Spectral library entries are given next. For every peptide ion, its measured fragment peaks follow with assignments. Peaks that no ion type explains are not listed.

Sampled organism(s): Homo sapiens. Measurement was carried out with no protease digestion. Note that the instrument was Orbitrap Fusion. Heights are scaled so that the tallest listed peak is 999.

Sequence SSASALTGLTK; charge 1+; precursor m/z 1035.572
215.140 141 internal-LT
230.150 139 y2-H2O
248.161 347 y2
272.161 222 internal-SAL
333.142 168 b4
343.198 128 internal-ASAL
373.209 218 internal-SALT
386.168 595 b5-H2O
404.180 330 b5
418.267 789 y4
489.269 108 a6
499.252 277 b6-H2O
517.263 217 b6
519.315 999 y5
600.302 108 b7-H2O
632.397 400 y6
657.320 399 b8-H2O
675.330 198 b8
703.437 175 y7
770.405 113 b9-H2O
790.469 220 y8
861.508 171 y9
1017.557 523 precursor-H2O
ID confidence: 0.99

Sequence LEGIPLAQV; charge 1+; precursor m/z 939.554
215.140 74 a2
228.135 128 y2-H2O
243.135 237 b2
246.145 156 y2
282.182 482 internal-PLA
300.156 585 b3
313.188 74 internal-LAQ
317.183 194 y3
385.245 197 a4
395.266 39 internal-IPLA
397.209 79 internal-EGIP
410.241 522 internal-PLAQ
413.240 75 b4
482.298 90 a5
510.293 148 b5
527.320 999 y5
ID confidence: 0.99

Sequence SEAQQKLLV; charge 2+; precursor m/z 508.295
118.086 255 y1
189.087 999 a2
200.104 302 internal-AQ
217.082 819 b2
231.171 210 y2
257.125 102 internal-QQ
257.161 200 internal-QK
288.120 149 b3
328.162 265 internal-AQQ
370.246 137 internal-QKL
416.178 147 b4
456.258 124 internal-AQQK
472.349 157 y4
483.330 88 internal-QKLL
498.306 90 internal-QQKL
544.238 263 b5
600.409 94 y5
672.334 200 b6
767.406 383 b7-H2O
768.395 96 b7-NH3
785.417 888 b7
799.504 146 y7
ID confidence: 0.99

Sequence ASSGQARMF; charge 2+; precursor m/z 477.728
101.070 30 Q immonium
120.081 84 F immonium
131.081 177 a2
141.066 48 b2-H2O
145.061 71 internal-SG
147.077 61 internal-SS-CO
159.077 153 b2
166.086 72 y1
175.071 25 internal-SS
186.088 31 internal-GQ
228.098 36 b3-H2O
413.226 37 internal-GQAR
436.202 41 y3-NH3
453.229 68 y3
524.265 613 y4
635.299 99 y5-NH3
652.325 297 y5
658.329 47 b7
692.321 109 y6-NH3
709.345 746 y6
778.366 34 y7-H2O
779.350 36 y7-NH3
796.378 999 y7
865.398 31 y8-H2O
883.412 223 y8
ID confidence: 0.99

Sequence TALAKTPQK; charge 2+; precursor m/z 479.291
129.102 999 y1-H2O
145.097 560 a2
147.113 288 y1
157.134 109 internal-AL-CO
173.092 413 b2
185.129 79 internal-AL
200.139 109 internal-AK
226.119 214 internal-PQ
258.145 110 y2-NH3
372.225 705 y3
393.249 123 y7++
414.272 85 internal-LAKT
455.263 162 y4-H2O
473.273 228 y4
601.366 194 y5
654.394 112 y6-H2O
672.405 711 y6
683.411 92 b7
785.488 364 y7
ID confidence: 0.99